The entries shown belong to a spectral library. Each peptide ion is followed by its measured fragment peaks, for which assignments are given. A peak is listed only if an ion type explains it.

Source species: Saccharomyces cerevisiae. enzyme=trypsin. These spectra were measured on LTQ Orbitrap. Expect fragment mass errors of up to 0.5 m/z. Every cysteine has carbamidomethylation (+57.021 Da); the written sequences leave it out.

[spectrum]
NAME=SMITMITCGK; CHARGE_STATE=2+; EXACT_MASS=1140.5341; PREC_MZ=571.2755
(191.06, 11) = a(2) | (219.04, 25) = b(2) | (332.08, 13) = b(3) | (364.19, 41) = y(3)
(433.14, 19) = b(4) | (462.21, 21) = y(8)++ | (465.33, 67) = y(4) | (562.47, 77) = parent-H2O++
(578.29, 10) = y(5) | (659.25, 21) = b(6)-H2O | (677.24, 46) = b(6) | (709.28, 42) = y(6)
(778.34, 31) = b(7) | (810.40, 100) = y(7) | (923.45, 79) = y(8)
Assignment confidence: almost certain

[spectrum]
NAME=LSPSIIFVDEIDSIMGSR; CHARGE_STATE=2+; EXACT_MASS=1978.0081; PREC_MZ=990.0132
(450.38, 15) = y(4) | (563.42, 7) = y(5) | (611.47, 6) = b(6) | (650.46, 39) = y(6)
(740.71, 6) = b(7)-H2O | (758.44, 4) = b(7) | (765.47, 43) = y(7) | (839.54, 13) = b(8)-H2O
(857.57, 12) = b(8) | (878.72, 12) = y(8) | (881.16, 7) = y(16)-H2O++ | (890.18, 100) = y(16)++
(972.78, 44) = b(9) | (973.80, 7) = b(9) M+1 | (980.92, 14) = parent-H2O++ | (1007.77, 6) = y(9)
(1122.61, 71) = y(10) | (1123.63, 14) = y(10) M+1 | (1214.82, 18) = b(11) | (1221.81, 26) = y(11)
(1329.52, 15) = b(12) | (1368.81, 63) = y(12) | (1369.75, 16) = y(12) M+1 | (1481.74, 42) = y(13)
(1511.86, 9) = b(14)-H2O | (1660.75, 10) = b(15)
Assignment confidence: almost certain

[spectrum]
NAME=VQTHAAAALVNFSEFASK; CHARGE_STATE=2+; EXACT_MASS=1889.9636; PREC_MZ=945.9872
(537.46, 26) = b(5) | (608.39, 21) = b(6) | (679.46, 32) = b(7) | (750.46, 33) = b(8)
(782.11, 27) = y(15)++ | (832.71, 30) = y(16)++ | (863.41, 44) = b(9) | (864.43, 15) = b(9) M+1
(929.45, 100) = y(8) | (930.55, 58) = y(8) M+1 | (936.88, 15) = parent-H2O++ | (1028.44, 53) = y(9)
(1029.50, 17) = y(9) M+1 | (1141.56, 50) = y(10) | (1142.65, 22) = y(10) M+1 | (1212.60, 54) = y(11)
(1213.58, 29) = y(11) M+1 | (1223.72, 17) = b(12) | (1283.73, 46) = y(12) | (1284.75, 22) = y(12) M+1
(1354.61, 63) = y(13) | (1355.55, 33) = y(13) M+1 | (1425.80, 27) = y(14) | (1426.66, 18) = y(14) M+1
Assignment confidence: almost certain